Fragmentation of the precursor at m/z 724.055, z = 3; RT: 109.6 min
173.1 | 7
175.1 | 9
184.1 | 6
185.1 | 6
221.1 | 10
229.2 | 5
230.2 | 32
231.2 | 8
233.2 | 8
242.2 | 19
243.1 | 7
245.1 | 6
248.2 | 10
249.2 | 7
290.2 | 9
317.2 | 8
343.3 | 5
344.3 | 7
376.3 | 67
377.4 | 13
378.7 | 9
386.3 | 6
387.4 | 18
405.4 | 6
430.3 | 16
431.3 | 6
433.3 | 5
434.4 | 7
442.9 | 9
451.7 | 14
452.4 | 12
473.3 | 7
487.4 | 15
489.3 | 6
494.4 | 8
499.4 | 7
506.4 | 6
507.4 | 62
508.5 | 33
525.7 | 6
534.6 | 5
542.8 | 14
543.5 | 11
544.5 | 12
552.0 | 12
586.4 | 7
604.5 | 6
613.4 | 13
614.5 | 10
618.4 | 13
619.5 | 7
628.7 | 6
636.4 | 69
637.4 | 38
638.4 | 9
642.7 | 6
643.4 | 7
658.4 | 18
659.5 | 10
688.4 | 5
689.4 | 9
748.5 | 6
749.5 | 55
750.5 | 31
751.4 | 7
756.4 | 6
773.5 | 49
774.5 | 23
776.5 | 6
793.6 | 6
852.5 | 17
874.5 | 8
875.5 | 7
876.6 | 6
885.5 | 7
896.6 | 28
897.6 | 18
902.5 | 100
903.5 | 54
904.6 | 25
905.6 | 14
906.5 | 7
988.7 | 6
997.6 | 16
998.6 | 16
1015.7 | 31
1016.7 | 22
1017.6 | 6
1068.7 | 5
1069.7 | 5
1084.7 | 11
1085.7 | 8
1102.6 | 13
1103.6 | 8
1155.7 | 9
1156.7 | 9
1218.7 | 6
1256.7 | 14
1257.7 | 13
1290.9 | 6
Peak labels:
* 317.2 = b1
* 376.3 = y1
* 377.4 = y1 isotope
* 387.4 = b6++
* 430.3 = b2
* 431.3 = b2 isotope
* 487.4 = b3
* 489.3 = y2-H2O
* 507.4 = y2
* 542.8 = b9-H2O++
* 544.5 = b4
* 552.0 = b9++
* 618.4 = y3-H2O
* 619.5 = y3-H2O isotope
* 636.4 = y3
* 637.4 = y3 isotope
* 658.4 = b5
* 749.5 = y4
* 750.5 = y4 isotope
* 756.4 = b6-NH3
* 773.5 = b6
* 774.5 = b6 isotope
* 874.5 = a7
* 885.5 = b7-NH3
* 896.6 = y5
* 897.6 = y5 isotope
* 902.5 = b7
* 903.5 = b7 isotope
* 997.6 = y6
* 1015.7 = b8
* 1016.7 = b8 isotope
* 1068.7 = y7
* 1084.7 = b9-H2O
* 1085.7 = b9-H2O isotope
* 1102.6 = b9
* 1103.6 = b9 isotope
* 1155.7 = y8
* 1256.7 = b11-H2O
* 1257.7 = b11-H2O isotope
Candidate sequences:
1. [+229.1629]-SLGGNDELSATFLEMK[+229.1629] [99%]
PTMs: a TMT 6/10/11-plex tag on the N-terminus and a TMT 6/10/11-plex tag on K16 | Molecular formula: C89[13C]8H158N20[15N]2O31S | Intensity explained: 62% | Cleavages seen: 15 of 15 | Residues the ladder does not order: none

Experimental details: Origin (species): Homo sapiens. Cleaved with trypsin. Note that the data were acquired on Orbitrap Fusion with HCD fragmentation. Fragment tolerance: 0.5 m/z.